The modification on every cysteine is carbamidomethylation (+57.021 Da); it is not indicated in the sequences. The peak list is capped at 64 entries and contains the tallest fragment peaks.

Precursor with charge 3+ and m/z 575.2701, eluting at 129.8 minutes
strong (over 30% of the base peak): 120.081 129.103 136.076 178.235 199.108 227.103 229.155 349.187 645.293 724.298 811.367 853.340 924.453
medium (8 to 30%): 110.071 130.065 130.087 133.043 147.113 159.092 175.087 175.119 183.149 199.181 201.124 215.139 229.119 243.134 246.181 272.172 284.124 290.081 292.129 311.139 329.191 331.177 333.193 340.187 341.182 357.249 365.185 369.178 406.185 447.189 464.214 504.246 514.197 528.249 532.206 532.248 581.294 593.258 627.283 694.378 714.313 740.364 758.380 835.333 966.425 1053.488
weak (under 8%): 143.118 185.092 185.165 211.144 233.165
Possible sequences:
- M(ox)GPTELLIEMEDW(ox)K, probability 0.55
- MGP(ox)TELLIEMEDW(ox)K, probability 0.20
Observed mass: 1722.788 Da
Ions assigned (first sequence): 129.103 is y1-H2O; 130.087 is y1-NH3; 147.113 is y1; 159.092 is Imm-W; 331.177 is y2-H2O; 349.187 is y2; 447.189 is y3-NH3; 464.214 is y3; 514.197 is b5-H2O; 532.206 is b5; 581.294 is b6-CH4SO; 593.258 is y4; 627.283 is b6-H2O; 645.293 is b6; 694.378 is b7-CH4SO; 724.298 is y5; 740.364 is b7-H2O; 758.380 is b7; 835.333 is y6-H2O; 853.340 is y6; 966.425 is y7

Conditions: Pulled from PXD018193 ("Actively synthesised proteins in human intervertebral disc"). Sample species: Homo sapiens. Conditions of this sample: material: nucleus pulposus; treatment: ex vivo explant culture with heavy arginine and lysine in hypoxia (1% oxygen); time: 7 days; medium: arginine- and lysine-free alpha-MEM with 10% dialysed FBS, Arg6 and Lys4. For digestion, trypsin was used. Mass spectrometer Orbitrap Fusion Lumos, fragmentation HCD.